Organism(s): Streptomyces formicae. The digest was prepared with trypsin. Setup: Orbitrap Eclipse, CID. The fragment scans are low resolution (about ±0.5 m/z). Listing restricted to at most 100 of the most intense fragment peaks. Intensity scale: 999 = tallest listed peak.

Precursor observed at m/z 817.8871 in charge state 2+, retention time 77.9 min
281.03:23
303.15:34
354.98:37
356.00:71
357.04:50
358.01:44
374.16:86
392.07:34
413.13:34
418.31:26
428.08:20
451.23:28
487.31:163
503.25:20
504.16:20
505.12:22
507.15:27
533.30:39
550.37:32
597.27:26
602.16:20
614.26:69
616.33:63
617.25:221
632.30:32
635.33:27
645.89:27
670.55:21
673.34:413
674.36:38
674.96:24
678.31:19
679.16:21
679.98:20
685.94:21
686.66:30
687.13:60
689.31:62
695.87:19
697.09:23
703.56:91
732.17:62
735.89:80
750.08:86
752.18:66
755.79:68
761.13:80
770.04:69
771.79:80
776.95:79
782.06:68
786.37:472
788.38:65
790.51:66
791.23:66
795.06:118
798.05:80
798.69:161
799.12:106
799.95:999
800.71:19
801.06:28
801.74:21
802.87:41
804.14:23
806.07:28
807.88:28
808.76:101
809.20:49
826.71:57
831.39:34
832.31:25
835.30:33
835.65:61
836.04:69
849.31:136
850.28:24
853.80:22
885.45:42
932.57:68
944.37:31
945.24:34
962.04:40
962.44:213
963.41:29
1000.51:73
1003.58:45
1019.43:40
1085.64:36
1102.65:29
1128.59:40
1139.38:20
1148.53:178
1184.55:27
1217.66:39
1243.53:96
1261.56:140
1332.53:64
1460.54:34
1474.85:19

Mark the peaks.
786.37: y7, 673.34: y6, 617.25: b5-H2O, 962.44: b8, 1148.53: b10, 487.31: y4, 1261.56: b11, 849.31: b7, 808.76: p-H2O++, 1243.53: y11 or b11-H2O, 750.08: b6, 374.16: y3 or b3-H2O, 1000.51: y9, 1332.53: b12, 616.33: y5, 732.17: b6-H2O, 885.45: y8, 1019.43: b9, 1128.59: y10, 674.36: y6 M+1, 831.39: b7-H2O, 303.15: y2, 1460.54: b13, 392.07: b3, 944.37: b8-H2O, 963.41: b8 M+1, 507.15: b4, 635.33: b5, 850.28: b7 M+1

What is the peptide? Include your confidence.
DFEDQDVLGELAQR, probability 0.99

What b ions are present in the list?
b3, b4, b5, b6, b7, b8, b9, b10, b11, b12 and b13.

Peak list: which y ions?
y2, y4, y5, y6, y7, y8, y9 and y10.